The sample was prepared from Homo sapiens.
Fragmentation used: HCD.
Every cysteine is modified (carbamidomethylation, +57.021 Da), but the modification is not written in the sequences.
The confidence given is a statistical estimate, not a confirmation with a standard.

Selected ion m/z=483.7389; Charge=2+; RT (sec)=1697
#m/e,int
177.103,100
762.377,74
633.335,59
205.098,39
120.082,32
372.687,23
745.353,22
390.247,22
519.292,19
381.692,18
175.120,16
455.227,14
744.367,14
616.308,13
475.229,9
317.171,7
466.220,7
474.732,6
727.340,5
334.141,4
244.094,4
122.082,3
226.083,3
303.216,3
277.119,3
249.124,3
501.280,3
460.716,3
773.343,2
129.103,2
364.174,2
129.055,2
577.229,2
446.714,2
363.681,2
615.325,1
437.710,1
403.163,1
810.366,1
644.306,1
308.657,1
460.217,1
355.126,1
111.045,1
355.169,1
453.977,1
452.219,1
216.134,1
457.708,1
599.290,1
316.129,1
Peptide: GFENESKR - 99%
Elemental formula: C40H63N13O15
Calculated monoisotopic mass: 965.4567 Da
Protein match: Guanylate-binding protein 2 (GBP2, P32456)
Residues: 562-569
Species: Homo sapiens
Observed mass: 965.463 Da
Residues whose order the peaks leave open: none
Explained peaks: 175.120 y1, 303.216 y2, 390.247 y3, 519.292 y4, 633.335 y5, 317.171 y5^2, 762.377 y6, 381.692 y6^2, 455.227 y7^2, 205.098 b2, 334.141 b3, 577.229 b5, 501.280 y4-H2O, 615.325 y5-H2O, 616.308 y5-NH3, 308.657 y5-NH3^2, 744.367 y6-H2O, 745.353 y6-NH3, 372.687 y6-H2O^2, 446.714 y7-NH3^2, 316.129 b3-H2O, 177.103 a2, 474.732 precursor-H2O^2, 475.229 precursor-NH3^2, 216.134 SK internal, 226.083 EN-H2O internal, 244.094 EN internal, 249.124 FE-CO internal, 277.119 FE internal, 120.082 imm(F)